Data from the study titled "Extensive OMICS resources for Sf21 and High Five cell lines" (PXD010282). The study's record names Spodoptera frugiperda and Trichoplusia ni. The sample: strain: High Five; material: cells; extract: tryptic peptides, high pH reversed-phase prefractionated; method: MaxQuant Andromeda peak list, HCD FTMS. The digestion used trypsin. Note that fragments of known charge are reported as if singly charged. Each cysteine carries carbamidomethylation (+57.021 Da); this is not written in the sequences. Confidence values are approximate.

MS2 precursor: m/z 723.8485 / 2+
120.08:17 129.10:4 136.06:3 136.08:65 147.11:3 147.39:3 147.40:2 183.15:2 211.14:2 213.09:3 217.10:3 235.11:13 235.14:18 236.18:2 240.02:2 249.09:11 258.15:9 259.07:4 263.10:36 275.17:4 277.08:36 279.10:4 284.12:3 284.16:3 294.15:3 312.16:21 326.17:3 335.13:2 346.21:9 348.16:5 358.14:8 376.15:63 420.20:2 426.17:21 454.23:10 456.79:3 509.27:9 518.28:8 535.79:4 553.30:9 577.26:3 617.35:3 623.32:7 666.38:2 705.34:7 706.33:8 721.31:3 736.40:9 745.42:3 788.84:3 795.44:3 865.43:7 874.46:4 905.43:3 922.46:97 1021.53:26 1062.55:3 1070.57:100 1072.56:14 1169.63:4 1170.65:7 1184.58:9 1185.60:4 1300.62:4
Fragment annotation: 147.11 is y1, 275.17 is y2, 346.21 is y3, 509.27 is y4, 623.32 is y5, 736.40 is y6, 922.46 is y8, 1021.53 is y9, 263.10 is b2, 426.17 is b3, 129.10 is y1-18, 258.15 is y2-17, 905.43 is y8-17, 235.11 is a2, 279.10 is internal-DY, 120.08 is imm(F), 136.08 is imm(Y)
What it could be:
#1 FDYVGELNYAQK	near certain, 99%
Modifications: none
Elemental formula: C67H95N15O21
Calculated monoisotopic mass: 1445.6827 Da
Precursor error: -0.2 ppm
Bonds covered: 9 of 11
Protein's organism: Trichoplusia ni
Measured neutral mass: 1445.682 Da
Stretches of unproven order: F1-D2, G5-E6